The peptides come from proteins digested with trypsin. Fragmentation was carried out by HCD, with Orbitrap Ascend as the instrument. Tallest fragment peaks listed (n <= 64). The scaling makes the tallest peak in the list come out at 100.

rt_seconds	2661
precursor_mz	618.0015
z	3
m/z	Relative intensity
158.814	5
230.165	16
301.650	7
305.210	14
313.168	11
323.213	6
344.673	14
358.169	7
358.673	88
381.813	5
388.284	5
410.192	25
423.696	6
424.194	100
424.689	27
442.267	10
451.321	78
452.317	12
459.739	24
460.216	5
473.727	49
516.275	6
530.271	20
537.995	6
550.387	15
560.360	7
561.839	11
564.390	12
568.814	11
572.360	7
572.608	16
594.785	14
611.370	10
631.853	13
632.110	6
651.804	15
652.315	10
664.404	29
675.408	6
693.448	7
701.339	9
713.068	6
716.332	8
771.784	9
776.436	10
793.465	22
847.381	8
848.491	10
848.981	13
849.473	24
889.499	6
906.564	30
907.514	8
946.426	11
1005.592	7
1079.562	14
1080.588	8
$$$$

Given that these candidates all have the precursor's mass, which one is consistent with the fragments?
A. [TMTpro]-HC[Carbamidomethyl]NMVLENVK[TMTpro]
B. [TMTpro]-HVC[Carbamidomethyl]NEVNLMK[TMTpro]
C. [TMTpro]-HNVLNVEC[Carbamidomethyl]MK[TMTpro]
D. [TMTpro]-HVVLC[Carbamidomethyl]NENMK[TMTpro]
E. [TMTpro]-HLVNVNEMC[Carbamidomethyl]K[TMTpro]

A
b and y ions matched in the spectrum: 14 for A, 3 for B, 3 for C, 3 for D and 3 for E.

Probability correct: 99%
Fragment ions: 301.650 b2(2+), 305.210 whole tag, 358.673 b3(2+), 424.194 b4(2+), 442.267 b1, 451.321 y1, 473.727 b5(2+), 530.271 b6(2+), 550.387 y2, 594.785 b7(2+), 651.804 b8(2+), 701.339 b9(2+), 716.332 b3, 776.436 y4-NH3, 793.465 y4, 847.381 b4, 906.564 y5